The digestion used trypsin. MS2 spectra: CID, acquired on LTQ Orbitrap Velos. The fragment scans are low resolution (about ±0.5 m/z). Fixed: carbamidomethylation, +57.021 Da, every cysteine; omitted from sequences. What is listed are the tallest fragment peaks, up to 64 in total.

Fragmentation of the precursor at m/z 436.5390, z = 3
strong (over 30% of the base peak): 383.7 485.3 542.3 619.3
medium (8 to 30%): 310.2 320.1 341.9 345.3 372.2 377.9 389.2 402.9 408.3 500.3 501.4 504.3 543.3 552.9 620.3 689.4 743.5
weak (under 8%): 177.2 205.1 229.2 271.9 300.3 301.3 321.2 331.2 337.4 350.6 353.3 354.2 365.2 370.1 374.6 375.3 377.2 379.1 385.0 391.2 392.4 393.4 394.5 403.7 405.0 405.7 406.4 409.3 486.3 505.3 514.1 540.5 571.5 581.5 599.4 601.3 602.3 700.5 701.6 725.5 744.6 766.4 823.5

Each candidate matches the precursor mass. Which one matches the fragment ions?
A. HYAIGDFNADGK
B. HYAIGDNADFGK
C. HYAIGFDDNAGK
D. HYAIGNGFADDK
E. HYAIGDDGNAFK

C, which is HYAIGFDDNAGK. Matched b and y fragment ions: 12 for A, 11 for B, 17 for C, 11 for D and 11 for E.

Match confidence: firm, 99%
Peak annotations:
y6++ 310.2
b6++ 345.3
b3-H2O 354.2
b3 372.2
y7++ 383.7
y4 389.2
b7++ 402.9
b4 485.3
y5 504.3
y5 M+1 505.3
b5 542.3
b5 M+1 543.3
b10++ 552.9
y6 619.3
y6 M+1 620.3
b6 689.4
y7 766.4
y8 823.5